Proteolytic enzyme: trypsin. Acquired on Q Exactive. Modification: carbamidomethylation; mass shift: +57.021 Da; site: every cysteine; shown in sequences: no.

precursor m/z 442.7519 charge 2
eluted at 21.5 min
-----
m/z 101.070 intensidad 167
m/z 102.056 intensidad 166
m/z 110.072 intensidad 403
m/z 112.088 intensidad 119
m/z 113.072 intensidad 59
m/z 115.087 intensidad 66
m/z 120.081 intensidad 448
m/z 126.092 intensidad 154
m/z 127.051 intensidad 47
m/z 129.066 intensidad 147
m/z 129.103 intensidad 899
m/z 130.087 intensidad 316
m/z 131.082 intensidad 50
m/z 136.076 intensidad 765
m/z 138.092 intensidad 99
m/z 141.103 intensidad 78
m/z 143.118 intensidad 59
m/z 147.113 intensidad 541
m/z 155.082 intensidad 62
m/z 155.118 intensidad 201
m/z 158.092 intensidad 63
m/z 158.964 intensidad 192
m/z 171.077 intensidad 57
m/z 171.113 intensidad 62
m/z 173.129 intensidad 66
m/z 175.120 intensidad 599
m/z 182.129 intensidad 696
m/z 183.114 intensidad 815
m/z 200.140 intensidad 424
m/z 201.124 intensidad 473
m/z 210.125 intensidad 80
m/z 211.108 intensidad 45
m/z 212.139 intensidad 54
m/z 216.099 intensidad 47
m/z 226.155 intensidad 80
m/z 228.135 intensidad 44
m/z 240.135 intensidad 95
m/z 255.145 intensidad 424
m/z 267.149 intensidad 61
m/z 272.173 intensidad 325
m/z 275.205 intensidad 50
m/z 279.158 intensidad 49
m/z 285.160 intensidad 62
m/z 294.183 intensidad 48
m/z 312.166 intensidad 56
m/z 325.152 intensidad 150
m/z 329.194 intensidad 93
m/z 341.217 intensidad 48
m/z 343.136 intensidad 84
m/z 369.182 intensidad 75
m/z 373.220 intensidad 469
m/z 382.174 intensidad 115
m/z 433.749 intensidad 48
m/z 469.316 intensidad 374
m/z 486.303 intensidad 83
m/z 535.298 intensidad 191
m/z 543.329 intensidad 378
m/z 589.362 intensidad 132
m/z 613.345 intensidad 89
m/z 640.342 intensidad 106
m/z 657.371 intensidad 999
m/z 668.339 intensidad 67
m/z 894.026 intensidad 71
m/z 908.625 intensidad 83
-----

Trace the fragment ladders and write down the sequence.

Precursor neutral mass is 883.489 Da (m/z 442.7519, charge state 2+).

We read the y series from the C-terminus, starting from water plus a proton (19.018):
y1 175.120: +156.102 = R
y2 272.173: +97.053 = P
y3 373.220: +101.047 = T
y4 486.303: +113.083 = L/I
y5 543.329: +57.026 = G
y6 657.371: +114.042 = N
From: last y ion; to: whole peptide (MH+); difference: 227.13 = a gap (could be A + R, or L/I + N, or Q + V, in either order)

These steps get as far as (227.13 Da)NGLTPR, leaving the gaps open. L = Leu or Ile.

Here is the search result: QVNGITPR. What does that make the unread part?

QV weighs 227.127, for the gap of 227.13.
Its calculated mass is 883.488 Da, and the precursor gives 883.489.

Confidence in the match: very high, 99%
Peaks accounted for: 101.070 [a1], 112.088 [immonium R-NH3], 158.092 [y1-NH3], 175.120 [y1], 200.140 [a2], 210.125 [b2-H2O], 211.108 [b2-NH3], 228.135 [b2], 255.145 [y2-NH3], 272.173 [y2], 325.152 [b3-NH3], 373.220 [y3], 382.174 [b4-NH3], 433.749 [parent-H2O²⁺], 486.303 [y4], 543.329 [y5], 640.342 [y6-NH3], 657.371 [y6]